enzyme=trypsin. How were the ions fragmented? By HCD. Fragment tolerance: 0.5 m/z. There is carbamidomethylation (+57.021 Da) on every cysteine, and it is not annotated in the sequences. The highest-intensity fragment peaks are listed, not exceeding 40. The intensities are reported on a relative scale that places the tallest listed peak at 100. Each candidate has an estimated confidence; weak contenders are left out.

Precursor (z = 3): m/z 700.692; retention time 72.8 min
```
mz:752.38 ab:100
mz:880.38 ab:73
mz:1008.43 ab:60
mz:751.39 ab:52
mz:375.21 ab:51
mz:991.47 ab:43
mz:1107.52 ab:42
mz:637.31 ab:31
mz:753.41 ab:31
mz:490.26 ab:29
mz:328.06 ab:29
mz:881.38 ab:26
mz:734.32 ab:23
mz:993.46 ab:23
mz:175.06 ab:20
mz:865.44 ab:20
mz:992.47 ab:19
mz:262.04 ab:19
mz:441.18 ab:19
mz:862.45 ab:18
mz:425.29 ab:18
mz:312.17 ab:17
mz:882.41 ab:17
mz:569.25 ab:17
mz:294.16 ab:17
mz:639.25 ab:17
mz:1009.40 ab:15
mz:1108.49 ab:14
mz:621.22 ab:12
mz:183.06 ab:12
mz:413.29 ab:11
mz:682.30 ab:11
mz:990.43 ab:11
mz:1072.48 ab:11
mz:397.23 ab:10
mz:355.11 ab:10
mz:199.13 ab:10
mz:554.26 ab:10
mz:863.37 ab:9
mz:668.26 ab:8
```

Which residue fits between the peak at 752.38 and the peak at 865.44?
Between the peaks lies a gap of 113.06, matching leucine or isoleucine (L/I), for which the residue mass is 113.08.

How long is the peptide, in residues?
It contains 18 residues.

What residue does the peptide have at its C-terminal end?
Arginine, symbol R.

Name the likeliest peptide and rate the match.
LPTLPDDIQVQENFDLSR (prob. 99%)

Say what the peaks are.
175.06 y(1), 262.04 y(2), 375.21 y(3), 490.26 y(4), 751.39 y(6), 880.38 y(7), 1008.43 y(8), 1107.52 y(9), 554.26 y(9)++, 312.17 b(3), 425.29 b(4), 752.38 b(7), 865.44 b(8), 993.46 b(9), 862.45 y(7)-H2O, 990.43 y(8)-H2O, 991.47 y(8)-NH3, 294.16 b(3)-H2O, 183.06 a(2), 397.23 a(4), 637.31 y(5) or b(6), 734.32 b(7)-H2O or y(6)-NH3, 753.41 b(7) 13C, 881.38 y(7) 13C, 992.47 y(8)-NH3 13C, 1009.40 y(8) 13C, 1108.49 y(9) 13C

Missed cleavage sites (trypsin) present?
None.